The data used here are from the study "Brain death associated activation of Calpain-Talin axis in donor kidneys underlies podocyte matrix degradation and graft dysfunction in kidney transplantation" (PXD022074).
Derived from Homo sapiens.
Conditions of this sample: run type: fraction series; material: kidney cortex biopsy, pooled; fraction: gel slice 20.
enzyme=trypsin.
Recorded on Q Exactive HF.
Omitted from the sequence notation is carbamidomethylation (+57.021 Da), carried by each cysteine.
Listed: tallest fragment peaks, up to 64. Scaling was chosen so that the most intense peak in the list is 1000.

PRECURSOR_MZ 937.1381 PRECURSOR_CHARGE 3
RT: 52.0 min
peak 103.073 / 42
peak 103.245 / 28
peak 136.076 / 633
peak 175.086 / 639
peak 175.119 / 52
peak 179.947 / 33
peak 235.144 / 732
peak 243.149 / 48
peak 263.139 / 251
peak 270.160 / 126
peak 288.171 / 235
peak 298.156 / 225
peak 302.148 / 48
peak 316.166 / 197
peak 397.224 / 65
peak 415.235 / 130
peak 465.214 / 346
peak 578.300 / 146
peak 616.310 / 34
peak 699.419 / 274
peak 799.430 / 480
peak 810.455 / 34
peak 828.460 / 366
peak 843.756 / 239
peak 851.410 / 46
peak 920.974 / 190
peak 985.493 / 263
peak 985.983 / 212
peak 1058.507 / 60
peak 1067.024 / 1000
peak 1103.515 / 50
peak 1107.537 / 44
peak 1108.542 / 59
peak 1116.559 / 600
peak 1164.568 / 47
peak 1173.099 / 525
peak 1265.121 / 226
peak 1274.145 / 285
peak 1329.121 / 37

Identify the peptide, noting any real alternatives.
YVW[Oxidation]LVYEQDRPLKCDEPILSNR, fairly high

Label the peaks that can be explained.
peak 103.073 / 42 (unassigned)
peak 103.245 / 28 (unassigned)
peak 136.076 / 633 (Y immonium)
peak 175.086 / 639 (unassigned)
peak 175.119 / 52 (y1)
peak 179.947 / 33 (unassigned)
peak 235.144 / 732 (a2)
peak 243.149 / 48 (unassigned)
peak 263.139 / 251 (b2)
peak 270.160 / 126 (unassigned)
peak 288.171 / 235 (W[Oxidation]L-CO internal)
peak 298.156 / 225 (unassigned)
peak 302.148 / 48 (VW[Oxidation] internal)
peak 316.166 / 197 (W[Oxidation]L internal)
peak 397.224 / 65 (unassigned)
peak 415.235 / 130 (VW[Oxidation]L internal)
peak 465.214 / 346 (b3)
peak 578.300 / 146 (b4)
peak 616.310 / 34 (y10++)
peak 699.419 / 274 (y6)
peak 799.430 / 480 (y13++)
peak 810.455 / 34 (y7-H2O)
peak 828.460 / 366 (y7)
peak 843.756 / 239 (unassigned)
peak 851.410 / 46 (unassigned)
peak 920.974 / 190 (y15++)
peak 985.493 / 263 (y16++)
peak 985.983 / 212 (unassigned)
peak 1058.507 / 60 (y17-NH3++)
peak 1067.024 / 1000 (y17++)
peak 1103.515 / 50 (y9)
peak 1107.537 / 44 (unassigned)
peak 1108.542 / 59 (unassigned)
peak 1116.559 / 600 (y18++)
peak 1164.568 / 47 (unassigned)
peak 1173.099 / 525 (y19++)
peak 1265.121 / 226 (unassigned)
peak 1274.145 / 285 (y20++)
peak 1329.121 / 37 (unassigned)

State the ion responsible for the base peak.
Peak at m/z 1067.024, assigned y17++: the last 17 residues (YEQDRPLKCDEPILSNR), charge 2+.

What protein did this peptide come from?
Phosphatidylethanolamine-binding protein 1 (PEBP1, P30086), residues 120 to 141.

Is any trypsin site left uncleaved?
n = 1; after K13.